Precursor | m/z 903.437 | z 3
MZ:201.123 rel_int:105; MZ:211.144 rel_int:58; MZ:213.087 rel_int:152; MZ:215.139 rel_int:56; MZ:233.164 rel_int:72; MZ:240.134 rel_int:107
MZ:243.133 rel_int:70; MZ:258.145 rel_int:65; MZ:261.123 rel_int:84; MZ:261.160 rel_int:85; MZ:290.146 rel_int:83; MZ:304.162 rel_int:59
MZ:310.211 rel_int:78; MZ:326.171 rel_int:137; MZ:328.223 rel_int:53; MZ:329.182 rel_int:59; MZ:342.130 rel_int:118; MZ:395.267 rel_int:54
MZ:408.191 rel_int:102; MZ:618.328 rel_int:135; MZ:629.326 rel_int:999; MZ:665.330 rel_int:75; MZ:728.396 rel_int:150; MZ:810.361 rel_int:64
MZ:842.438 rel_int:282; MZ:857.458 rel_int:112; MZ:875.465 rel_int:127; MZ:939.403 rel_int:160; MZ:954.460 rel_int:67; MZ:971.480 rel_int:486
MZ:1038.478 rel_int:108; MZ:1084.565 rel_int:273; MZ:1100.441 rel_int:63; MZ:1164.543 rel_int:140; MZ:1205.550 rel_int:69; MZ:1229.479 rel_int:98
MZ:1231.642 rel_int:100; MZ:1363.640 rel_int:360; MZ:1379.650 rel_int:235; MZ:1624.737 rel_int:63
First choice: EKPYFPIPEDC(+57.02)TFIQ(+0.98)NVPLEDR, probability 90%
Modifications: carbamidomethylation on C11 and deamidation on Q15; Formula: C123H182N28O39S; Monoisotopic mass: 2707.2840 Da; Explained intensity: 67%; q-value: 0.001; Species: Mus musculus; Observed mass: 2707.289 Da; Order not shown by the fragments: E1-K2, P3-F5, P6-I7, P8-T12, P18-E20, D21-R22
What each peak is:
211.14 int. PI
215.14 int. IQ(+0.98)-CO
233.16 int. FI-CO
240.13 b2-H2O
243.13 int. IQ(+0.98)
258.15 b2
261.12 int. PY
261.16 int. FI
290.15 y2
310.21 int. VPL
342.13 int. PED
408.19 int. PYF
618.33 int. PYFPI
629.33 y5
665.33 b5
728.40 y6
842.44 y7
857.46 b7-H2O
875.47 b7
954.46 y8-NH3
971.48 y8
1084.57 y9
1231.64 y10
1624.74 b13

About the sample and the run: Sample organism: Mus musculus. Sample details: strain: NOD; material: pancreatic islets. The proteins were cleaved with trypsin. Data were collected on timsTOF. Fragment m/z values are singly charged equivalents where a charge could be assigned, and as recorded otherwise.